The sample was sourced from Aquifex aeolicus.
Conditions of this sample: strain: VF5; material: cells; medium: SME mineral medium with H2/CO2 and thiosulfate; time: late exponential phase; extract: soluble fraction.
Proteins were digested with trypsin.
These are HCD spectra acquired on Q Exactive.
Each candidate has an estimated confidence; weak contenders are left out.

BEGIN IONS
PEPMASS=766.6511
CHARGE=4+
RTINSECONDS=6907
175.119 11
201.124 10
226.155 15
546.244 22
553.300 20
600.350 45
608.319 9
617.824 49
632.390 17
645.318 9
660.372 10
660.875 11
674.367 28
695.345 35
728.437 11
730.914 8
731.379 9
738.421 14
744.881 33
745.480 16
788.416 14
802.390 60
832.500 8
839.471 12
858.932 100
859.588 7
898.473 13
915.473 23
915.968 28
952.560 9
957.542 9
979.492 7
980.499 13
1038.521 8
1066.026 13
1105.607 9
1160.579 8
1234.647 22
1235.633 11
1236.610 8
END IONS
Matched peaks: 175.119 y1; 201.124 internal-LS; 226.155 b2; 553.300 b11²⁺; 600.350 y5; 608.319 y10²⁺; 617.824 b12²⁺; 632.390 b6; 674.367 b13²⁺; 695.345 y11²⁺; 728.437 y6; 730.914 b14²⁺; 744.881 y12²⁺; 745.480 b7; 788.416 b15²⁺; 802.390 y13²⁺; 832.500 b8; 858.932 y14²⁺; 915.473 y15²⁺; 915.968 b17-H2O²⁺; 957.542 y8; 980.499 b18-H2O²⁺; 1066.026 y18²⁺; 1105.607 b11; 1234.647 b12
ID: KPHVGILSTGDEILDVC(pam)EEQTKPSQIR (fairly high)
Modifications: propionamide on C17 | Molecular formula: C131H219N37O45S | Error: +1.5 ppm | Share of listed intensity explained: 79% | Cleavages seen: 16 of 26 | Protein: Molybdopterin molybdenumtransferase (moeA1, O66448) | Organism: Aquifex aeolicus